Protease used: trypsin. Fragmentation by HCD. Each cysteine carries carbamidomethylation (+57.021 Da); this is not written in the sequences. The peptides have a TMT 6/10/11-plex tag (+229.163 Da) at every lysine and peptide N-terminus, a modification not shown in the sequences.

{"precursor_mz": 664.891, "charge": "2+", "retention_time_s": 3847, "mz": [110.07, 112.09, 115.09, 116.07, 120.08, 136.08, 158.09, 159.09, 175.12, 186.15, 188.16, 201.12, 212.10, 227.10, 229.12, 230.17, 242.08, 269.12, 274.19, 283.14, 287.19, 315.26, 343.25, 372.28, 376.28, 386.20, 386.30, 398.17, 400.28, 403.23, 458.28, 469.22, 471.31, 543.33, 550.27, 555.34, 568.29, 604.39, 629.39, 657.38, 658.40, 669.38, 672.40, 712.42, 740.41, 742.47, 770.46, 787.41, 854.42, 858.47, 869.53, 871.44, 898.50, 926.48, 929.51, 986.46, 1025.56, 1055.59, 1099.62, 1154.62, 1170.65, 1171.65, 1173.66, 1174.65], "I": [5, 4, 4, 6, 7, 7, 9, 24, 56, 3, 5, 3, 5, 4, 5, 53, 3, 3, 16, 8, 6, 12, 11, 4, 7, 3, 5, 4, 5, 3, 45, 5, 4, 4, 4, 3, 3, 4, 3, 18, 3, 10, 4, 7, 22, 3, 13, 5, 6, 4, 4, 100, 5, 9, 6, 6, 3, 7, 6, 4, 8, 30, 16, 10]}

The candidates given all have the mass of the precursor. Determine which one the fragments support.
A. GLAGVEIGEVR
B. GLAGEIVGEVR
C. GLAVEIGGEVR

Choice B (GLAGEIVGEVR).

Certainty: 0.99
Peaks accounted for: y1 at 175.12, cleaved tag at 230.17, b5 at 657.38, y2 at 274.19, b6 at 770.46, y1-NH3 at 158.09, b9 at 1055.59, b1 at 287.19, y9 at 929.51, b2 at 400.28, y6 at 672.40, Imm-R-NH3 at 112.09, y8 at 858.47, b3 at 471.31, a2 at 372.28, b7 at 869.53, a6 at 742.47, y10-NH3 at 1025.56, y3-NH3 at 386.20, y3 at 403.23